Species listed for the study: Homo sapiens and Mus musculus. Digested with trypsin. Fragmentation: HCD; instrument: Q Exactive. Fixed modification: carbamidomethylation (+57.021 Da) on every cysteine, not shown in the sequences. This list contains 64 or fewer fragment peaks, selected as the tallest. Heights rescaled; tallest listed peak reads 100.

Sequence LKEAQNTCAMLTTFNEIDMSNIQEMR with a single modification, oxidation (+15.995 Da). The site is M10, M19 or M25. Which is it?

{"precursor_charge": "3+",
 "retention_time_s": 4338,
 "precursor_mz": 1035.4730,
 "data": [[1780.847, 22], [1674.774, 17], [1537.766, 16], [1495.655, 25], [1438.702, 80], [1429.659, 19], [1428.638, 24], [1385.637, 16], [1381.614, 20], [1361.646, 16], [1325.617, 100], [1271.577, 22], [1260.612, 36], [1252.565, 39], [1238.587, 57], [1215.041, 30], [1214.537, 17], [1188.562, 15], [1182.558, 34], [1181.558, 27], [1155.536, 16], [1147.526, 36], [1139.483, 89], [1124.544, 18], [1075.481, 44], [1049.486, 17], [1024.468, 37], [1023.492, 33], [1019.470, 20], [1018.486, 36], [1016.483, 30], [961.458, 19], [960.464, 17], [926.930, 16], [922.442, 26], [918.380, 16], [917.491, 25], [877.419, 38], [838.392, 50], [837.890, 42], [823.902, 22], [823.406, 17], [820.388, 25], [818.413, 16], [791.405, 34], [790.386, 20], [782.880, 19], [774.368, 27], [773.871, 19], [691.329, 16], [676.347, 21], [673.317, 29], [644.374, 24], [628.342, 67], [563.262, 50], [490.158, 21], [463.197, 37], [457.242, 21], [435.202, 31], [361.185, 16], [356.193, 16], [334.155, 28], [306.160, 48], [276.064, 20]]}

Evidence: y_2 at 306.160, y_4 at 563.262 and y_7 at 877.419. Fits M19. Does not fit M25. Localization to M19 is in line with y_8 at 1024.468, y_9 at 1139.483 and y_10 at 1252.565; localization to M10 is not. The modification is placed on M19, which gives LKEAQNTCAMLTTFNEIDM[+15.9949]SNIQEMR.

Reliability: good
Assigned peaks: y_2 = 306.16 | y_3 = 435.20 | y_4 = 563.26 | y_5 = 676.35 | y_6 = 790.39 | y_7 = 877.42 | y_8 = 1024.47 | y_9 = 1139.48 | y_10 = 1252.57 | y_11 = 1381.61 | y_12 = 1495.66 | b_9 = 1016.48 | b_10 = 1147.53 | b_11 = 1260.61 | b_12 = 1361.65 | b_16 2+ = 926.93 | b_21 2+ = 1215.04 | b_22 2+ = 1271.58 | y_9-CH4SO = 1075.48 | y_10-CH4SO = 1188.56 | int NIQ = 356.19 | int KEAQ = 457.24